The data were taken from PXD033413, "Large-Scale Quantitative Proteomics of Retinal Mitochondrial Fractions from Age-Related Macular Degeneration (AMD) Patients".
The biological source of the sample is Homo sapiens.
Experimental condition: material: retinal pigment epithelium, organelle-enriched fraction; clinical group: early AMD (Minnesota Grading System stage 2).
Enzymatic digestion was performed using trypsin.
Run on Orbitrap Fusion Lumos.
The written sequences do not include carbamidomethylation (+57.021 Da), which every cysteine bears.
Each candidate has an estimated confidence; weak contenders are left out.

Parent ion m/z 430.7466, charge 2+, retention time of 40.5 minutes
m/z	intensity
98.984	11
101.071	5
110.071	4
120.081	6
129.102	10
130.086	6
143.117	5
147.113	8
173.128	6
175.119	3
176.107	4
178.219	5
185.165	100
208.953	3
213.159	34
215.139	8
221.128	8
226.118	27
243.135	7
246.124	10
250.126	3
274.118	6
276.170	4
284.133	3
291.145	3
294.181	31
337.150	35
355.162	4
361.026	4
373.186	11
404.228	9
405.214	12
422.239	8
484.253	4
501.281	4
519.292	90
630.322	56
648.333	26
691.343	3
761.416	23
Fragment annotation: y1 +K at 147.113, y2 +F at 294.181, y3 +Q at 422.239, y4 +P at 519.292, y5 +E at 648.333, y6 +L at 761.416, b2 +VL at 213.159, y1-H2O at 129.102, y1-NH3 at 130.086, y2-H2O at 276.170, y3-H2O at 404.228, y3-NH3 at 405.214, y4-H2O at 501.281, y5-H2O at 630.322, a2 at 185.165, int. LE-CO at 215.139, int. PQ at 226.118, int. LE at 243.135, int. EPQ-H2O at 337.150, int. EPQ at 355.162, int. PQF at 373.186, immonium Q at 101.071, immonium F at 120.081
Proposed sequence: VLEPQFK
ID confidence: almost certain
Modifications: none | Theoretical neutral mass: 859.4804 Da | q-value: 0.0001 | Measured neutral mass: 859.479 Da | Stretches of unproven order: none